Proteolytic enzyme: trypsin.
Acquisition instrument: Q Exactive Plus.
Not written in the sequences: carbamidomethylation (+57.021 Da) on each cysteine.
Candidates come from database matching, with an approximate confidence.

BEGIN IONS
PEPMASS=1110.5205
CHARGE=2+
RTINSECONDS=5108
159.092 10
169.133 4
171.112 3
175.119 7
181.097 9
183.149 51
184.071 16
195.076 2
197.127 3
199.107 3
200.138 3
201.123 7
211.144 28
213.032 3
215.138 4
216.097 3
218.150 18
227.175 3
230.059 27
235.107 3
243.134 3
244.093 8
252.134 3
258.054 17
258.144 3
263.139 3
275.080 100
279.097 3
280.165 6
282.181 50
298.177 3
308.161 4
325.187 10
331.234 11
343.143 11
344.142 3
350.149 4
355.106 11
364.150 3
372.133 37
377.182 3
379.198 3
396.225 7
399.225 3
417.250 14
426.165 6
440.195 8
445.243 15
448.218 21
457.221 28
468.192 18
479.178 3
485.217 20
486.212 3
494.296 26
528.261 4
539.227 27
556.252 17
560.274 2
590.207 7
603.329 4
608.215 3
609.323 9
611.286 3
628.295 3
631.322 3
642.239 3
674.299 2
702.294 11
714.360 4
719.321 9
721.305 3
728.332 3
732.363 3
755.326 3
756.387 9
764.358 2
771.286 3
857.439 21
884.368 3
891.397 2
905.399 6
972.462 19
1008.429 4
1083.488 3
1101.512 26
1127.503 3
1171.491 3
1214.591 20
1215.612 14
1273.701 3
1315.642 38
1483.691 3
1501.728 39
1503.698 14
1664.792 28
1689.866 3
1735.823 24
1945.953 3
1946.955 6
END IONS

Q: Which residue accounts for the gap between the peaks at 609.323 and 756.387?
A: Delta = 147.064; match: phenylalanine (F) (residue mass 147.068).

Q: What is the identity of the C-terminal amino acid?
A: Lysine, i.e. K.

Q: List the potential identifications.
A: CNPIAYWTLEDTFDYIAK
Match probability: 99%

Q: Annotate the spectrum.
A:
218.150 → y2 +AK
331.234 → y3 +I
494.296 → y4 +Y
609.323 → y5 +D
756.387 → y6 +F
857.439 → y7 +T
972.462 → y8 +D
1101.512 → y9 +E
1214.591 → y10 +L
1315.642 → y11 +T
1501.728 → y12 +W
1664.792 → y13 +Y
1735.823 → y14 +A
1945.953 → y16 +PI
275.080 → b2 +CN
372.133 → b3 +P
485.217 → b4 +I
556.252 → b5 +A
719.321 → b6 +Y
905.399 → b7 +W
200.138 → y2-H2O
201.123 → y2-NH3
1083.488 → y9-H2O
258.054 → b2-NH3
355.106 → b3-NH3
468.192 → b4-NH3
539.227 → b5-NH3
702.294 → b6-NH3
344.142 → a3
457.221 → a4
528.261 → a5
183.149 → internal PI-CO
197.127 → internal TL-H2O
211.144 → internal PI
215.138 → internal TL
235.107 → internal AY
243.134 → internal LE
279.097 → internal DY
282.181 → internal PIA
325.187 → internal NPI
350.149 → internal YW
364.150 → internal DTF
396.225 → internal NPIA
426.165 → internal FDY
445.243 → internal PIAY
479.178 → internal DTFD
631.322 → internal PIAYW
159.092 → W immonium
1946.955 → y16 13C

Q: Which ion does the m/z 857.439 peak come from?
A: Peak at m/z 857.439, assigned y7: the last 7 residues (TFDYIAK), charge 1+.

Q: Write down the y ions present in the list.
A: y2, y3, y4, y5, y6, y7, y8, y9, y10, y11, y12, y13, y14 and y16.

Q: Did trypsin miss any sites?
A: No site was missed.